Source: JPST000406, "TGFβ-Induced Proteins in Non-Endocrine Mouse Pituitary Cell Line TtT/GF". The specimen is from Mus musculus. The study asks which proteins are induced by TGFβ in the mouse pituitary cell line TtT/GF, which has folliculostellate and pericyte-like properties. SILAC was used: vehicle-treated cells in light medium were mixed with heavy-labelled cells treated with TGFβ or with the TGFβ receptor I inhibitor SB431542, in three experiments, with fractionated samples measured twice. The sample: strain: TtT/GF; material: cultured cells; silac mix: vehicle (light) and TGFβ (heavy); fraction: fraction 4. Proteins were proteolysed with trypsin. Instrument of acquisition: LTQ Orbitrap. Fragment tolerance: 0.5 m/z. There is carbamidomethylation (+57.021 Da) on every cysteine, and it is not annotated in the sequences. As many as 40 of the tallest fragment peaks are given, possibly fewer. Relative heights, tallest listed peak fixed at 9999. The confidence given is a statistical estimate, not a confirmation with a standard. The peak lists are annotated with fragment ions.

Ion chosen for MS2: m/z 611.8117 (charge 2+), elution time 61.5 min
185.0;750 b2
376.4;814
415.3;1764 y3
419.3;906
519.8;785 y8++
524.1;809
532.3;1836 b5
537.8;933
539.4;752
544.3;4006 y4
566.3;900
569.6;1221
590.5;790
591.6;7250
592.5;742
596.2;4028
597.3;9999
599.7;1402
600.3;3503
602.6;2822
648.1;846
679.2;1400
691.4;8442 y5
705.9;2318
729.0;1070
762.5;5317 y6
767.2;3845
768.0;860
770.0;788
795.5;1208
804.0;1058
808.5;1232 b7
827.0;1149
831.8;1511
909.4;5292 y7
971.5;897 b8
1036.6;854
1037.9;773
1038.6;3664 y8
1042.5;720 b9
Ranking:
#1 IAEFAFEYAR[Label:13C(6)] | confident
PTMs: a heavy SILAC label on R10 | Monoisotopic mass: 1221.6126 Da | Backbone bonds with an ion: 8 of 9 | Protein: Isocitrate dehydrogenase [NAD] subunit alpha, mitochondrial (Idh3a, Q9D6R2) | Residues: 179-188 | Organism: Mus musculus | Precursor neutral mass: 1221.609 Da | Residues whose order the peaks leave open: I1-A2